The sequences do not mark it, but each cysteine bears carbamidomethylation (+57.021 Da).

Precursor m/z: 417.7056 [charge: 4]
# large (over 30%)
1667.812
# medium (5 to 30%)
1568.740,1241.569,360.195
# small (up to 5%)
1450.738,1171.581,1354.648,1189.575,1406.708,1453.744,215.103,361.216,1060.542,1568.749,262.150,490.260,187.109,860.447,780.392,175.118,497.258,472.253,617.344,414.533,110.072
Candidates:
1. VDVIPVNLPGEHGQR with a calcium ion in place of two protons (+37.947 Da) (unlocalised): good, 90%
Ions assigned:
* 1667.812 = precursor
* 1241.569 = y11
* 360.195 = y3
* 1171.581 = b11
* 1354.648 = y12
* 1453.744 = y13
* 215.103 = b2
* 1568.749 = y14
* 187.109 = a2
* 175.118 = y1
* 497.258 = y4
* 414.533 = y11+++
* 110.072 = immonium H

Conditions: The study covers Pan troglodytes and Pongo pygmaeus. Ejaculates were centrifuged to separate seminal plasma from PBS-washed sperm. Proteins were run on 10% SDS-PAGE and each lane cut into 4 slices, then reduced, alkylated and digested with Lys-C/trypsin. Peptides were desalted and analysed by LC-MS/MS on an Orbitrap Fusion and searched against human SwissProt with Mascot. The sample: material: seminal plasma. The proteins underwent trypsin digestion. MS/MS acquired on Orbitrap Fusion.